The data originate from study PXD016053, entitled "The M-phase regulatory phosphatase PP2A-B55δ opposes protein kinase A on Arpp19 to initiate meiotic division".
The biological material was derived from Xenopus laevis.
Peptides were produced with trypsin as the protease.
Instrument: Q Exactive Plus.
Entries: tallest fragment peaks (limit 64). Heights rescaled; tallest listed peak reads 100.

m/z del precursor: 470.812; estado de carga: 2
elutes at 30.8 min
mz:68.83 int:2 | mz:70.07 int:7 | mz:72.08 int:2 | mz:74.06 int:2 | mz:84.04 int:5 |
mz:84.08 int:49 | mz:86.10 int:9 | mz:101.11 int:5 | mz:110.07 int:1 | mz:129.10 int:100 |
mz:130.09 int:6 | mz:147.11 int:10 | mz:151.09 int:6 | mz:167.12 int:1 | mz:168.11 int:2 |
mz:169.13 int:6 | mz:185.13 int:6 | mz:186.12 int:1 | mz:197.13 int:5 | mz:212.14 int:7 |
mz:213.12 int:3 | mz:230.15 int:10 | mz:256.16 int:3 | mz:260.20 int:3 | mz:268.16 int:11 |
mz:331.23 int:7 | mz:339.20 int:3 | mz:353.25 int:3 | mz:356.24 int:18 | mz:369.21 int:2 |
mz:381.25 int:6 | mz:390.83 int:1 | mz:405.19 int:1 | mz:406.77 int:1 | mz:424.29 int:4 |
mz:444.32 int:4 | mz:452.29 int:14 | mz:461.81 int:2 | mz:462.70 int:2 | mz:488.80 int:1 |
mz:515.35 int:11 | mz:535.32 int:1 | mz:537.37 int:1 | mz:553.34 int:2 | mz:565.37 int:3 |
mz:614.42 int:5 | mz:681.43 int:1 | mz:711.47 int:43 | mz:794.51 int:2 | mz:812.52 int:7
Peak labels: 147.11 y(1), 260.20 y(2), 331.23 y(3), 444.32 y(4), 515.35 y(5), 614.42 y(6), 711.47 y(7), 356.24 y(7) 2+, 812.52 y(8), 406.77 y(8) 2+, 230.15 b(2), 681.43 b(7), 794.51 b(8), 129.10 y(1)-H2O, 130.09 y(1)-NH3, 212.14 b(2)-H2O, 213.12 b(2)-NH3, 101.11 a(1), 461.81 p-H2O 2+, 256.16 internal AIA, 268.16 internal PVA, 369.21 internal TPVA, 381.25 internal PVAI, 452.29 internal PVAIA, 565.37 internal PVAIAL, 70.07 imm P, 72.08 imm V, 74.06 imm T, 84.08 imm K-NH3, 86.10 imm L/I
Proposed sequence: KTPVAIALK
Match probability: 99%
Modified residues: none
Explained intensity: 86%
Taxon: Xenopus laevis
Neutral mass: 939.609 Da